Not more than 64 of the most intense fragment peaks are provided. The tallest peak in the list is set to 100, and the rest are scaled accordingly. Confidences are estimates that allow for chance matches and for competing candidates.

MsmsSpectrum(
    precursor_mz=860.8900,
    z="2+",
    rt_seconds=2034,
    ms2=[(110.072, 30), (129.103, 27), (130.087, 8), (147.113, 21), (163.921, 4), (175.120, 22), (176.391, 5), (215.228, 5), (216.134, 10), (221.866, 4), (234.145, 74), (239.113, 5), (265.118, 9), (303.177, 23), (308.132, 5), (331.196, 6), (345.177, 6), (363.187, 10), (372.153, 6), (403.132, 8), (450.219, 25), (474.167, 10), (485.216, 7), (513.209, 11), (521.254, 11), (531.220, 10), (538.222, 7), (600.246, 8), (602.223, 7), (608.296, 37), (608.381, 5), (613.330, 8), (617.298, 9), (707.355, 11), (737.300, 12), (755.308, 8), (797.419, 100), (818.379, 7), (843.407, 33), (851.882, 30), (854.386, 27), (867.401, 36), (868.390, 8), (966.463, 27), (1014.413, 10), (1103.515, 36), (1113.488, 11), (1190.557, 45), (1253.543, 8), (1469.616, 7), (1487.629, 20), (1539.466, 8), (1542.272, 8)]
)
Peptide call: EYTHSHVC[Carbamidomethyl]VSASESK (prob. 90%)
Calculated monoisotopic mass: 1719.7522 Da; Error: +7.7 ppm; Explained intensity: 66%; Backbone bonds with an ion: 11 of 14; Source protein: Kinesin-like protein KIF1A (KIF1A, Q12756); Position in protein: 1466-1480; Taxon: Homo sapiens; Neutral mass: 1719.765 Da
Fragment annotation:
- y2, 234.15
- y11, 1190.56
- y6, 608.30
- y8, 867.40
- y10, 1103.52
- parent-18^2+, 851.88
- H immonium, 110.07
- y9, 966.46
- b7, 854.39
- y1-18, 129.10
- y4, 450.22
- y1, 147.11
- b13, 1487.63
- b6-18, 737.30
- b9, 1113.49
- y5, 521.25
- y7, 707.36
- b4-18, 513.21
- y2-18, 216.13
- b4, 531.22
- y3, 363.19
- b8, 1014.41
- a2, 265.12
- b11-18, 1253.54
- y1-17, 130.09
- b6, 755.31
- b5-18, 600.25
- b13-18, 1469.62
- y3-18, 345.18
- TH internal, 239.11

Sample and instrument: Sample source (organism): Homo sapiens. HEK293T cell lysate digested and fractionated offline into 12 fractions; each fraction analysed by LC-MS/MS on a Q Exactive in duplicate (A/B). Peptides were produced with trypsin as the protease. Fragmentation: HCD.